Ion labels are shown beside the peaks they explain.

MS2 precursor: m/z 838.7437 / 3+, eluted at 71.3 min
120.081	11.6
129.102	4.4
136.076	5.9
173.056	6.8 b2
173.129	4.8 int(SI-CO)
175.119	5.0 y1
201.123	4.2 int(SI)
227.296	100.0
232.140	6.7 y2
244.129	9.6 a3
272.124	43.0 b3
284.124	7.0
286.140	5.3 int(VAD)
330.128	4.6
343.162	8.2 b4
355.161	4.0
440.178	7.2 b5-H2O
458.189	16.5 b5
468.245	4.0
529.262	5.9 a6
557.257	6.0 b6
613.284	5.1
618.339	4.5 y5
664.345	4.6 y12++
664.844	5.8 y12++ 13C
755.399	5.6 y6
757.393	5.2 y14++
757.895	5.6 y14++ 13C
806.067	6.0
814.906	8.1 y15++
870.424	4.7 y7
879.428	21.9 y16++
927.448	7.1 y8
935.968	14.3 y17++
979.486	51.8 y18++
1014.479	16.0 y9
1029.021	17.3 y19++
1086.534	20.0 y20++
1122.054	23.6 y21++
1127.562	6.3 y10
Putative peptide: DGVADVSIEDSVISLSGDHC[Carbamidomethyl]IIGR
Conf.: confident
Calculated mass: 2513.2068 Da | Precursor mass error: +1.0 ppm | Matched intensity: 70% | Bonds covered: 18 of 23 | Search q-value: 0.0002 | From protein: Superoxide dismutase [Cu-Zn] (SOD1, P00441) | Location: 93-116

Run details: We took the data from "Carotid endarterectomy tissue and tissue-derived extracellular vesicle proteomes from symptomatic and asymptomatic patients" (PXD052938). The sample was obtained from Homo sapiens. Enzyme used for proteolysis: trypsin. Instrument used: Orbitrap Exploris 480. Fragmentation used: HCD.